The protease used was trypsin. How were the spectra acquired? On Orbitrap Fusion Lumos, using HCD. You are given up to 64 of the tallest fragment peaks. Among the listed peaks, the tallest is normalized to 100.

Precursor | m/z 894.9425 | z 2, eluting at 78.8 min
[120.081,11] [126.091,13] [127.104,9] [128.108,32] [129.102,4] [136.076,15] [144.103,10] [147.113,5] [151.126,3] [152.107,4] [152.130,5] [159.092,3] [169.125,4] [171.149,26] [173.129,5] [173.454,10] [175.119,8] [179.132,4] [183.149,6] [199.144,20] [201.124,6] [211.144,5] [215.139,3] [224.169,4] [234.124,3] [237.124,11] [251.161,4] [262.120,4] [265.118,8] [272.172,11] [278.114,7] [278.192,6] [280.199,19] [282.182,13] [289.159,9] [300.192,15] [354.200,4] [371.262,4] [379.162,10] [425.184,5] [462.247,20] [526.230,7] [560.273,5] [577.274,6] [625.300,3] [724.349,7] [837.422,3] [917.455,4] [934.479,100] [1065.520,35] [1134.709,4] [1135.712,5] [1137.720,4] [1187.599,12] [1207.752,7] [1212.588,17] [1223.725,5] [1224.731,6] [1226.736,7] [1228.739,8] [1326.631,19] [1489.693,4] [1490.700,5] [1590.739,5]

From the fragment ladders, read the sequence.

Precursor (2+) at m/z 894.9425: neutral mass 1787.870 Da.

For the y series, read from the C-terminus and start from water plus a proton (19.018):
y1 175.119: +156.101 = R
y3 462.247: +287.128 = a gap that fits M + R, or T + W (order open)
y4 577.274: +115.027 = D
y5 724.349: +147.075 = F
y6 837.422: +113.073 = L/I
y7 934.479: +97.057 = P
y8 1065.520: +131.041 = M
y10 1326.631: +261.111 = a gap that fits F + N (order open)
y11 1489.693: +163.062 = Y
y12 1590.739: +101.046 = T
From the last y ion up to MH+: 198.14 = a mass that would fit V + V

We read the b series from the N-terminus, starting from a proton (1.007):
b2 199.144: +198.137 = a mass that would fit V + V
b3 300.192: +101.048 = T

Result: {198.137}TY{261.111}MPLFD{287.128}R, incomplete where a mass is shown. Mass does not tell L from I, so L stands for either.

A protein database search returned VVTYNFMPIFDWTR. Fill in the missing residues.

VV weighs 198.137, for the gap of 198.137.
NF weighs 261.111, for the gap of 261.111.
WT weighs 287.127, for the gap of 287.128.
Total: 1787.871 Da calculated, 1787.870 Da from the precursor.

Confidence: 99%
What each peak is: y(1) 175.119, y(3) 462.247, y(4) 577.274, y(5) 724.349, y(6) 837.422, y(7) 934.479, y(8) 1065.520, y(10) 1326.631, y(11) 1489.693, y(12) 1590.739, b(2) 199.144, b(3) 300.192, y(7)-NH3 917.455, b(3)-H2O 282.182, b(5)-NH3 560.273, a(2) 171.149, int(VT-CO) 173.129, int(PI-CO) 183.149, int(VT) 201.124, int(PI) 211.144, int(NF-CO) 234.124, int(TY-CO) 237.124, int(NF) 262.120, int(TY) 265.118, int(YN) 278.114, int(TYN) 379.162, int(YNF) 425.184, int(TYNF) 526.230, imm. F 120.081, imm. Y 136.076, imm. W 159.092, y(11) isotope 1490.700